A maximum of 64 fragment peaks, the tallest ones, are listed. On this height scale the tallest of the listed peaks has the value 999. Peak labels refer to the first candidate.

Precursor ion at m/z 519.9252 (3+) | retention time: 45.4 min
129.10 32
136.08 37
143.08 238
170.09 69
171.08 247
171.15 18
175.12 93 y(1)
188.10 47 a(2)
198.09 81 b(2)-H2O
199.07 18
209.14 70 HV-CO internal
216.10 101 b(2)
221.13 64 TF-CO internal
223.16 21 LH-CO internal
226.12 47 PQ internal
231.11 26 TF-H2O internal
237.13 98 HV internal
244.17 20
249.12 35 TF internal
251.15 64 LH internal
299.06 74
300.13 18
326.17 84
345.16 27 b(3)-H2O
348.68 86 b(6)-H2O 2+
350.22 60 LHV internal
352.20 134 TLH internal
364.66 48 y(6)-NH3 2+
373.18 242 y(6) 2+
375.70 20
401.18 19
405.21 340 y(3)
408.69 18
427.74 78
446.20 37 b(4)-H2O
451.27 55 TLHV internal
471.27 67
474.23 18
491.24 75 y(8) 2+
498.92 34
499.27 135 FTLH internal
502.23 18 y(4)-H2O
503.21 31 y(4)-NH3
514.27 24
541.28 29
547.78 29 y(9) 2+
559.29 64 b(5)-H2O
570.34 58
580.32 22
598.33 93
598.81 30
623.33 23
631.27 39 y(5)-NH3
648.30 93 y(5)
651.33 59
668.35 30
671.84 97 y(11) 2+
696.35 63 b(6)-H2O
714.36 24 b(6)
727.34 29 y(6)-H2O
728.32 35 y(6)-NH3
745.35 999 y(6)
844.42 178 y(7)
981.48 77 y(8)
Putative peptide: (+57.02)-GTFTLHVPQDTER
Estimated confidence: likely
Next best: none in contention

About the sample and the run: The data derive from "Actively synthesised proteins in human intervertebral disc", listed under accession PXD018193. The origin of the sample is Homo sapiens. Protein digestion was performed with trypsin. These are HCD spectra acquired on Orbitrap Fusion Lumos.